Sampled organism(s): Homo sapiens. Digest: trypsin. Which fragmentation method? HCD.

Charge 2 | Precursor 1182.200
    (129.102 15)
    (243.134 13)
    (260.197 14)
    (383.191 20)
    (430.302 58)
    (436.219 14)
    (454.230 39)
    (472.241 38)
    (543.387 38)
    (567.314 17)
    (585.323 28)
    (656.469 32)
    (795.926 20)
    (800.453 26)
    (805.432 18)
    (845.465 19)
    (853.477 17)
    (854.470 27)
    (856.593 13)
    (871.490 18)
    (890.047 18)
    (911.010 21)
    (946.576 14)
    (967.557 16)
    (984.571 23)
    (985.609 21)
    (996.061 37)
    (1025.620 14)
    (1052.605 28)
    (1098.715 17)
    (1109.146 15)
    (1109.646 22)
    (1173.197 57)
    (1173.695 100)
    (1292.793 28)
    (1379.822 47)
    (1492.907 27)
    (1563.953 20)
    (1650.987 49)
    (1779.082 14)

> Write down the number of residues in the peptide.
Length: 23 residues.

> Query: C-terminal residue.
Lysine, symbol K.

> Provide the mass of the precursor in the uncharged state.
In daltons, 2362.385, from (m/z − 1.00728) × 2.

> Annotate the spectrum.
260.20 = y2; 430.30 = y4; 543.39 = y5; 656.47 = y6; 856.59 = y8; 1098.72 = y10; 1292.79 = y12; 1379.82 = y13; 1492.91 = y14; 1563.95 = y15; 1650.99 = y16; 1779.08 = y17; 890.05 = y17^2; 946.58 = y18^2; 1025.62 = y20^2; 243.13 = b2; 472.24 = b5; 585.32 = b6; 800.45 = b8; 871.49 = b9; 984.57 = b10; 854.47 = b17^2; 911.01 = b18^2; 967.56 = b19^2; 996.06 = b20^2; 1052.61 = b21^2; 1109.15 = b22^2; 129.10 = y1-H2O; 383.19 = b4-H2O; 454.23 = b5-H2O; 567.31 = b6-H2O; 853.48 = b9-H2O; 795.93 = b16-H2O^2; 845.47 = b17-H2O^2; 1173.20 = precursor-H2O^2; 1173.70 = precursor-NH3^2; 1109.65 = b22^2+i

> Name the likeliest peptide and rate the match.
ELASALKSALSGHLETVILGLLK
P(correct): 99%
Alternatives: none close

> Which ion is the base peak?
The peak at m/z 1173.695 is the ion precursor-NH3^2, which here means the whole peptide after loss of ammonia.

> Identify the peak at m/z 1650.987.
m/z 1650.987 corresponds to y16, i.e. the last 16 residues (SALSGHLETVILGLLK), charge 1+.